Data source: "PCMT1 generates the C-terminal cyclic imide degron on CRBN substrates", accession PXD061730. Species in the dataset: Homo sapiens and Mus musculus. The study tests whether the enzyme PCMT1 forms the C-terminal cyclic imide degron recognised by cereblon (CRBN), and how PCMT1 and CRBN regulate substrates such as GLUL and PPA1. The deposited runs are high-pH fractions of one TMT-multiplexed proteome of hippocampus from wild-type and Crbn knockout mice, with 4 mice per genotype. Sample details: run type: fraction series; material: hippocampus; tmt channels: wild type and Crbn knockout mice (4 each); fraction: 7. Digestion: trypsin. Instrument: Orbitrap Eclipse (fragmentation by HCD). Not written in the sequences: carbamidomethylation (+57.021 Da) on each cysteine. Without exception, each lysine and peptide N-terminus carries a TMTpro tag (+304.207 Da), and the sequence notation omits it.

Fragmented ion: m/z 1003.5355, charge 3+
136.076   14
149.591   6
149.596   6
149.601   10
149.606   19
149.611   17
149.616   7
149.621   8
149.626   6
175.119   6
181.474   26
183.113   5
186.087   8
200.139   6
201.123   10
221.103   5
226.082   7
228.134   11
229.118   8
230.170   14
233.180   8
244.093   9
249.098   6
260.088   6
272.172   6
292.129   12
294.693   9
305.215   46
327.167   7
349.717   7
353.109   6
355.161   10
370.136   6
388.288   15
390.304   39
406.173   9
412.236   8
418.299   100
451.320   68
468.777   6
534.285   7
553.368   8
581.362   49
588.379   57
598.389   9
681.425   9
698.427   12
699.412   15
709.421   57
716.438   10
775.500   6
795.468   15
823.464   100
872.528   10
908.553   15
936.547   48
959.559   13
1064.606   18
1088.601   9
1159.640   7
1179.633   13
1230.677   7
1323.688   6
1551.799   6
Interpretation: IYQNIQDGSLDLNAAESGVQHK - 99%
Elemental formula: C118[13C]14H212N32[15N]4O43
Calculated mass: 3007.5860 Da
Mass error: -0.4 ppm
Bonds covered: 17 of 21
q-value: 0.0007
Neutral mass: 3007.585 Da
Fragment ions: Imm-Y 136.076, int. SL-H2O 183.113, int. NA 186.087, int. NI-CO 200.139, int. SL 201.123, int. NI 228.134, int. LD 229.118, int. QD 244.093, int. DGS 260.088, int. YQ 292.129, y2^2 294.693, cleaved tag 305.215, a1 390.304, int. YQN 406.173, b1 418.299, y1 451.320, a2 553.368, b2 581.362, y2 588.379, a3 681.425, y3-H2O 698.427, y3-NH3 699.412, b3 709.421, y3 716.438, a4 795.468, b4 823.464, y5 872.528, a5 908.553, b5 936.547, y6 959.559, b6 1064.606, y7 1088.601, y8 1159.640, b7 1179.633, y9 1230.677, b9 1323.688, b11 1551.799